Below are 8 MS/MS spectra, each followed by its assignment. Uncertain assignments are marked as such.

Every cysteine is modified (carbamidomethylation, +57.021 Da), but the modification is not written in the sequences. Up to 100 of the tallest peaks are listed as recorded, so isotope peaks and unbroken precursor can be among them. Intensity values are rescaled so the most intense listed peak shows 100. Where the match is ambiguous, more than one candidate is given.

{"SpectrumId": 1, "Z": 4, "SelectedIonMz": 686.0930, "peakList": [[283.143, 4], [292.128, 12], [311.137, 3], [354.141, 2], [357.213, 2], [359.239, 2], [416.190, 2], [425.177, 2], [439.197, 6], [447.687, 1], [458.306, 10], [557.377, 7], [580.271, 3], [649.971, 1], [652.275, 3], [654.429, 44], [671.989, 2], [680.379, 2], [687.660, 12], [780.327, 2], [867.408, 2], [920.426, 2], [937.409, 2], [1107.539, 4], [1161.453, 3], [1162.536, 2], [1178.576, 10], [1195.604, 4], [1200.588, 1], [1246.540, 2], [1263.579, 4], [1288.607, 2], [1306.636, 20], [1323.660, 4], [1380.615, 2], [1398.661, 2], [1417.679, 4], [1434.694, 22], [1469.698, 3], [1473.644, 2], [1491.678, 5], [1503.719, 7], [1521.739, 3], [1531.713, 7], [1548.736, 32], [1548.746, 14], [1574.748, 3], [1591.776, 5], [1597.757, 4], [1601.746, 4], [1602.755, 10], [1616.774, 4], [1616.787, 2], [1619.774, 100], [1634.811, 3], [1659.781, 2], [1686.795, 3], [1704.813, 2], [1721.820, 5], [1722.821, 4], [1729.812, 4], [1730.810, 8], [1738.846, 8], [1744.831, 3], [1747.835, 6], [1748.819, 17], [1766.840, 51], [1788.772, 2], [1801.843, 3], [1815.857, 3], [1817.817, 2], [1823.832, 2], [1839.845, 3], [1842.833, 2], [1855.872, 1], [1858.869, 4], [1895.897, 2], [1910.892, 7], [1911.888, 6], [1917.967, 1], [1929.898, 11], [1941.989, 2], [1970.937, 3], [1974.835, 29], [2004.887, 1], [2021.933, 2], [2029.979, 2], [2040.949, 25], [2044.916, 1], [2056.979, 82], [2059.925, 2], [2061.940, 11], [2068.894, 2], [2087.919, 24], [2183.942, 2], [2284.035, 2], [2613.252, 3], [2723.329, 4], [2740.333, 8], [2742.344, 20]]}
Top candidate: KTFSHELSDFGLESTAGEIPVVAIR, carrying a calcium ion in place of two protons (+37.947 Da) at an undetermined site
Probability: 0.40
Ions assigned: 654.43 y6; 1974.84 b18; 2087.92 b19; 458.31 y4; 557.38 y5; 2613.25 y24; 1788.77 b16; 359.24 y3; 2284.04 b21; 2059.93 a19

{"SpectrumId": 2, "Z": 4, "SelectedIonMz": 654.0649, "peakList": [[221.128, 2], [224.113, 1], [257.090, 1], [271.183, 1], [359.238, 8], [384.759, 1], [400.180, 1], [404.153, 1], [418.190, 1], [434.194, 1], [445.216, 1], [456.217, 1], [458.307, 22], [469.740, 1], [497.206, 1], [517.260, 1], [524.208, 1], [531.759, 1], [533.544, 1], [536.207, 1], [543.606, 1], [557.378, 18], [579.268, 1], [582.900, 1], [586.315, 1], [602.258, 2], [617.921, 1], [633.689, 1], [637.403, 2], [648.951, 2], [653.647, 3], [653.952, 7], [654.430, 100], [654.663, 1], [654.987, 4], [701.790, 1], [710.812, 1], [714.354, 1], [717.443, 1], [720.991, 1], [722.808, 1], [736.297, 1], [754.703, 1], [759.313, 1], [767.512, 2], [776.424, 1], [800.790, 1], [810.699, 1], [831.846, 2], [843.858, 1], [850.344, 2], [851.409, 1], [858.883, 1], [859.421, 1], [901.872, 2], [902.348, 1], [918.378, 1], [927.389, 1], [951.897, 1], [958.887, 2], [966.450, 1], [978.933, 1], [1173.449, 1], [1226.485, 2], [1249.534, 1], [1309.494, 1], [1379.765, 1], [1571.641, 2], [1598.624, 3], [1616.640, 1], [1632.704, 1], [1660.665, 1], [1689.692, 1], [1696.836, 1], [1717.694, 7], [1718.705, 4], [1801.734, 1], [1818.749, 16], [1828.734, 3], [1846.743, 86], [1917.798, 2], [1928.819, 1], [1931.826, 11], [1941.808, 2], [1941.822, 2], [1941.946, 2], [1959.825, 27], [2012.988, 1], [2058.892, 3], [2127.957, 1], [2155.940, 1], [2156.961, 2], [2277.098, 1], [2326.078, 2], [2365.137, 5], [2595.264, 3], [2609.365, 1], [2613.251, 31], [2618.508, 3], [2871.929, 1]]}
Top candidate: TFSHELSDFGLESTAGEIPVVAIR plus a calcium ion in place of two protons (+37.947 Da), site not determined
Probability: 0.40
Ions assigned: 1846.74 b17; 2613.25 p; 1959.83 b18; 458.31 y4; 557.38 y5; 1818.75 a17; 1931.83 a18; 359.24 y3; 1717.69 b16; 2365.14 y22; 1718.71 b16+i; 1828.73 b17-H2O; 1941.82 b18-H2O; 767.51 y7; 2156.96 b20+i; 637.40 y6-NH3; 1571.64 b14-H2O; 221.13 a2; 850.34 b16-H2O²⁺; 2326.08 b22; 602.26 b5; 1660.67 b15; 2155.94 b20; 2127.96 a20

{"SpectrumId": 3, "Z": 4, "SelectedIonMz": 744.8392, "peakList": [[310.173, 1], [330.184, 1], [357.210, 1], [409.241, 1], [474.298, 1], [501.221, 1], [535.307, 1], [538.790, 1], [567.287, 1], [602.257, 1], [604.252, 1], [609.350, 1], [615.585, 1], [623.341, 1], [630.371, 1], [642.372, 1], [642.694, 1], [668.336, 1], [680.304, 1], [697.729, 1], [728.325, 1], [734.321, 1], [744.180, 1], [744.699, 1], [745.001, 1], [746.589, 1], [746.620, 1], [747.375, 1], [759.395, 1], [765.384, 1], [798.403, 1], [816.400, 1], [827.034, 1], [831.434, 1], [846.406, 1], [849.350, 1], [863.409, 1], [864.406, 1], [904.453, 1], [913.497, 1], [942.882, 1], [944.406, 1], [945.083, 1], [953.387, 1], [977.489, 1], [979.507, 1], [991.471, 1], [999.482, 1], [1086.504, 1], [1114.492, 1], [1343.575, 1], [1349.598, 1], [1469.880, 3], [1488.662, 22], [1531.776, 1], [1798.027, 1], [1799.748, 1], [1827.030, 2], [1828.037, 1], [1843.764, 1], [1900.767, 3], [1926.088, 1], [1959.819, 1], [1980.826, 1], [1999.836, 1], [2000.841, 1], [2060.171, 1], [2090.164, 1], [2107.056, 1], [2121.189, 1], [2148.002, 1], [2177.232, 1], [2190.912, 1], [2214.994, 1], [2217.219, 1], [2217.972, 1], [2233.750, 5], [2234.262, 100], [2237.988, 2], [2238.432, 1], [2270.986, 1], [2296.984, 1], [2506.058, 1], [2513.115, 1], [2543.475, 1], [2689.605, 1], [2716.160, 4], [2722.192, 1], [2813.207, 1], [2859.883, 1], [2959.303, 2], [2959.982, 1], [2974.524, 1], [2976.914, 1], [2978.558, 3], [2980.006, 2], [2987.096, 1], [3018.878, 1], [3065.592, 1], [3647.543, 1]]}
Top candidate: FISDKDASIVGFFDDSFSEAHSEFLK and a calcium ion in place of two protons (+37.947 Da), position not fixed by the fragments
Probability: 0.40
Ions assigned: 1488.66 p²⁺; 2716.16 y24; 1900.77 y16; 864.41 b8; 2000.84 y17+i; 1843.76 y15; 1999.84 y17; 538.79 b10²⁺; 977.49 b9; 2270.99 y20; 1349.60 y24-H2O²⁺; 846.41 b8-H2O; 831.43 y7; 567.29 b11²⁺; 623.34 y5; 2813.21 b25-NH3; 330.18 b3-H2O

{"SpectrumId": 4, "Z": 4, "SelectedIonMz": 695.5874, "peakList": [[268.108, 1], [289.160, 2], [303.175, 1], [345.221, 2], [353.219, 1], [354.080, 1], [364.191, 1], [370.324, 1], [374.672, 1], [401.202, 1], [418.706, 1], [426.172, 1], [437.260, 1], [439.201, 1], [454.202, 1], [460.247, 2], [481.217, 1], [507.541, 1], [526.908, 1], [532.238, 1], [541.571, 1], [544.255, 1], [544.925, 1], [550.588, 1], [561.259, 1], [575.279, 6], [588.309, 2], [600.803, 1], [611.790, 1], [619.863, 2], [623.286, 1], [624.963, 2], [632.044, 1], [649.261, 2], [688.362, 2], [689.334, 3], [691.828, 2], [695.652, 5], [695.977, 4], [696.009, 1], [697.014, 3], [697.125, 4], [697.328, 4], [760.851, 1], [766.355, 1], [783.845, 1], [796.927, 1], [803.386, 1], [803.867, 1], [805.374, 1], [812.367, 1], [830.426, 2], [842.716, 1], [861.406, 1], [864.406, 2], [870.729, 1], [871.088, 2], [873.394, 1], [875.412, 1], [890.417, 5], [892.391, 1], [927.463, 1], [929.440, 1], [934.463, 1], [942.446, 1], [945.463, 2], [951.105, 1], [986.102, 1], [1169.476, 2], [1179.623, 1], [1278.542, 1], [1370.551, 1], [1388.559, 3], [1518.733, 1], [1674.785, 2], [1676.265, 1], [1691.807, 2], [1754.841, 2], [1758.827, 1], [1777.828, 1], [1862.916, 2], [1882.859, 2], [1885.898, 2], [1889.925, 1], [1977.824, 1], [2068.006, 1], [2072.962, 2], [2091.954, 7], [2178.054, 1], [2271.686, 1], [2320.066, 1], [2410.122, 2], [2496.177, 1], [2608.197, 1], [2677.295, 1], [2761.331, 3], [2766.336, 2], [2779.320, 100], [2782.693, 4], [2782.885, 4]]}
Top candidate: GISLNPEQWSQLKEQISDIDDAVR and a potassium ion in place of a proton (+37.956 Da), position not fixed by the fragments
Probability: 0.40
Ions assigned: 2779.32 p; 2091.95 b18; 575.28 y5; 890.42 y8; 460.25 y4; 688.36 y6; 345.22 y3; 945.46 b16²⁺; 1885.90 y16-NH3; 2320.07 b20; 803.39 y7; 1889.93 b16; 873.39 y8-NH3; 1278.54 b11; 1758.83 b15-H2O; 353.22 b4-H2O

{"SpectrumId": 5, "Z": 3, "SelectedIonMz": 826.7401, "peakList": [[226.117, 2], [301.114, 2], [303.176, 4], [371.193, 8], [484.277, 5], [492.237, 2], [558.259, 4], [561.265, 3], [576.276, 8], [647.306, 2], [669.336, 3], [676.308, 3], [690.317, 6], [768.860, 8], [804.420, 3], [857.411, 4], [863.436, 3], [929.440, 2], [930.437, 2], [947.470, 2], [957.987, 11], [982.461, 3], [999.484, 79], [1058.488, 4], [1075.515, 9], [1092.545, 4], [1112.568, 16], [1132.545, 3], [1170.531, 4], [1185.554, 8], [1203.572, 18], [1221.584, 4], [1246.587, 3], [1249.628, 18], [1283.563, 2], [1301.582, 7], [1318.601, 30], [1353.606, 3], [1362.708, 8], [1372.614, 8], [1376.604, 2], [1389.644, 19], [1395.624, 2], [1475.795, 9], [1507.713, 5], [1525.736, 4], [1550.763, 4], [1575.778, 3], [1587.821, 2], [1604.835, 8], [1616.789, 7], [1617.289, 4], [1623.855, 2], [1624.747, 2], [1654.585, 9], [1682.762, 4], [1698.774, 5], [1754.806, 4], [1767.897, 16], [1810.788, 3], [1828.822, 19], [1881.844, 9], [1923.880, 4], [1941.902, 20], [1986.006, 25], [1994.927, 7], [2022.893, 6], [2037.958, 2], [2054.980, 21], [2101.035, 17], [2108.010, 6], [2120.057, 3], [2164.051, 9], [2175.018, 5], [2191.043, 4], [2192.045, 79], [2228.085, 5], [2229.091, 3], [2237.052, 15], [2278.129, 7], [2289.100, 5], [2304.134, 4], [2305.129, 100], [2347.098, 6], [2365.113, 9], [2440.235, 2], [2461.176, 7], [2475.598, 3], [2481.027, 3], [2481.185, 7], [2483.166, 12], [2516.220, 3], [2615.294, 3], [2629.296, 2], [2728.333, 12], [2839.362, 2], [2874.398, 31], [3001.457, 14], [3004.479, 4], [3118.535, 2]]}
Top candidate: none found

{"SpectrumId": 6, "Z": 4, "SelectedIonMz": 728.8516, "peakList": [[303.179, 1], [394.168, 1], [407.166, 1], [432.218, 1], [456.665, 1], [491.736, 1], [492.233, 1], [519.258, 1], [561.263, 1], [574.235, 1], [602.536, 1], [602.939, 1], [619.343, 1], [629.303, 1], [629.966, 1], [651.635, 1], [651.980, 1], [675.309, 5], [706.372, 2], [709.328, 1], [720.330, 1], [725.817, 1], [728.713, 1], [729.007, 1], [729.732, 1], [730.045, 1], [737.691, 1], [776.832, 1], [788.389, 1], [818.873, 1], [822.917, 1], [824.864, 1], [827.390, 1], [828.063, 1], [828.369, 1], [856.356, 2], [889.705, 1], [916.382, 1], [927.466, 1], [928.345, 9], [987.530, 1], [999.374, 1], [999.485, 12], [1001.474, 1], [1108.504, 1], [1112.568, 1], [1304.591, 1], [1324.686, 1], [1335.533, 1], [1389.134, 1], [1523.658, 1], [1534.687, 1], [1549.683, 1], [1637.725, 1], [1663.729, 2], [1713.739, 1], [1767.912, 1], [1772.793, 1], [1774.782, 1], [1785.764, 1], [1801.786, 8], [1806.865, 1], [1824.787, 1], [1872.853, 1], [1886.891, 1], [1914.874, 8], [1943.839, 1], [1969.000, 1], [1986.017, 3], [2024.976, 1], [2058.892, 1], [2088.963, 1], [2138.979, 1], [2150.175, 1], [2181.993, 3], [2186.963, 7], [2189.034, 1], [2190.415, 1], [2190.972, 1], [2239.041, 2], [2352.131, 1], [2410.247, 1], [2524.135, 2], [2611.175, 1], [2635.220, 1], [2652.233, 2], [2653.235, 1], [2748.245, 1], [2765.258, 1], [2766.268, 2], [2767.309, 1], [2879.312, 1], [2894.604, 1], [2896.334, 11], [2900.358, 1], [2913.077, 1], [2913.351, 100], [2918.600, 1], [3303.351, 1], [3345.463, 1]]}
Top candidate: FNKEQQNAFYEILHLPNLNEEQR, carrying a potassium ion in place of a proton (+37.956 Da) at an undetermined site
Probability: 0.40
Ions assigned: 999.49 y8; 675.31 y5; 1986.02 y16; 1663.73 b13; 1112.57 y9; 2352.13 b19; 788.39 y6; 303.18 y2; 1767.91 y14; 1969.00 y16-NH3; 432.22 y3; 561.26 y4; 491.74 y8-NH3²⁺; 407.17 b6²⁺; 2748.25 y22-NH3; 2765.26 y22

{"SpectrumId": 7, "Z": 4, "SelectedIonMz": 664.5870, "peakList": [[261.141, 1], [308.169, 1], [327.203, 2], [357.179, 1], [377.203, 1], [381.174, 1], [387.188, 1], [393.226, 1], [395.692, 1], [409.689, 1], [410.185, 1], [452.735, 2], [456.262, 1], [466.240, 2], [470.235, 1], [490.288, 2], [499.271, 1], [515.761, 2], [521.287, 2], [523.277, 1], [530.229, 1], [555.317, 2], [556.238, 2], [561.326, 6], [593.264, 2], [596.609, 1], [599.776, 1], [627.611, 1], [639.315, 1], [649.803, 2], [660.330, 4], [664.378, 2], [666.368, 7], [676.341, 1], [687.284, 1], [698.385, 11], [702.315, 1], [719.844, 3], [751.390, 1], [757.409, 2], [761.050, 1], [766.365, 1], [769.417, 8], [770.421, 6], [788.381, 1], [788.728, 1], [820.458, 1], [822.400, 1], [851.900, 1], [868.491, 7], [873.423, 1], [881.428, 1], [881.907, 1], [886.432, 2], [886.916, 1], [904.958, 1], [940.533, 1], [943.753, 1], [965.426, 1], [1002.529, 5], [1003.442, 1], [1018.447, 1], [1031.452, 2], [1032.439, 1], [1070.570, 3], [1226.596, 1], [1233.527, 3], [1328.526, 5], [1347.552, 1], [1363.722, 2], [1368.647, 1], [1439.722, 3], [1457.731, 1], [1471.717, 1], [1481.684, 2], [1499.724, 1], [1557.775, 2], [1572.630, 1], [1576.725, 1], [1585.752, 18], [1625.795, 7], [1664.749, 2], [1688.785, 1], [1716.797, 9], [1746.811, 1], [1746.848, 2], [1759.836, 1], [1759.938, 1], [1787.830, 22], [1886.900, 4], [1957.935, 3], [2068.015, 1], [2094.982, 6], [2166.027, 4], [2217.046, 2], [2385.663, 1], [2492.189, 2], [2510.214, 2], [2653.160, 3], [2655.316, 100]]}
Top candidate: NVLLDPQLVPGGGASEMAVAHALTEK with a potassium ion in place of a proton (+37.956 Da) (unlocalised)
Probability: 0.40
Ions assigned: 2655.32 p; 1787.83 b18; 1585.75 b16; 698.39 y6; 1716.80 b17; 769.42 y7; 868.49 y8; 1625.80 y17; 561.33 y5; 770.42 y7+i; 2094.98 b21; 660.33 p-NH3⁴⁺; 1886.90 b19; 2166.03 b22; 1957.94 b20; 1070.57 y10; 2492.19 b25-NH3; 327.20 b3; 593.26 b5; 490.29 y4; 393.23 internal AHAL; 1759.84 a18; 377.20 y3; 308.17 internal VAH; 1471.72 y15

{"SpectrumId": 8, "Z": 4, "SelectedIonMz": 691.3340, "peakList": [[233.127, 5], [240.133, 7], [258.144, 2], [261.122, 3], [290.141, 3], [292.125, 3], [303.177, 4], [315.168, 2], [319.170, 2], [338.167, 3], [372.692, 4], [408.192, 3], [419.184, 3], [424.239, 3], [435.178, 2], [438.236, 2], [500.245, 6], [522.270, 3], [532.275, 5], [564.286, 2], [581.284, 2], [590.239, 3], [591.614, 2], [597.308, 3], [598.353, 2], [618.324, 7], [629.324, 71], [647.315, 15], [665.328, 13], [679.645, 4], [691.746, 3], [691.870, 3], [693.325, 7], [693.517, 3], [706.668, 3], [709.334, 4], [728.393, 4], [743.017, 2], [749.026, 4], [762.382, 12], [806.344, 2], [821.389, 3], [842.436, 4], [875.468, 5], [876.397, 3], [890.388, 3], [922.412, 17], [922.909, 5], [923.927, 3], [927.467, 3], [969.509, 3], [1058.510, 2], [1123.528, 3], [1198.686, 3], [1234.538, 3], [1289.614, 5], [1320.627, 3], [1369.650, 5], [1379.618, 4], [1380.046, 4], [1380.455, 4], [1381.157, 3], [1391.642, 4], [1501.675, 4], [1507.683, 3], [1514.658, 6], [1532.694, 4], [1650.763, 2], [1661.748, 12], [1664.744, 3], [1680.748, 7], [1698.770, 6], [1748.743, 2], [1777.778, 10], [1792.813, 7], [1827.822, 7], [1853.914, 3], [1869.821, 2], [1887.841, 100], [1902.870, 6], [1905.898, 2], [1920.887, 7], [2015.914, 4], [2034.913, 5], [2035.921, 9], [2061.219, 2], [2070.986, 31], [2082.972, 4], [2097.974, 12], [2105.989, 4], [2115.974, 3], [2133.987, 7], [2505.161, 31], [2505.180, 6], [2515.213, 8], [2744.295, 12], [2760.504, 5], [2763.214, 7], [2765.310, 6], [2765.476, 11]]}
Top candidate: not identified

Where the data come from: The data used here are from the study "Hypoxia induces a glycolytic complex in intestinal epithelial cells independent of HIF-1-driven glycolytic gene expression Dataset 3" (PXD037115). Sample species: Homo sapiens. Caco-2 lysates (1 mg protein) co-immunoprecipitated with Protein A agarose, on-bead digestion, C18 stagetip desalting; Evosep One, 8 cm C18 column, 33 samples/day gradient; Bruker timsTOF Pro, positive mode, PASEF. Protein cleavage by trypsin. Fragment m/z values are singly charged equivalents where a charge could be assigned, and as recorded otherwise.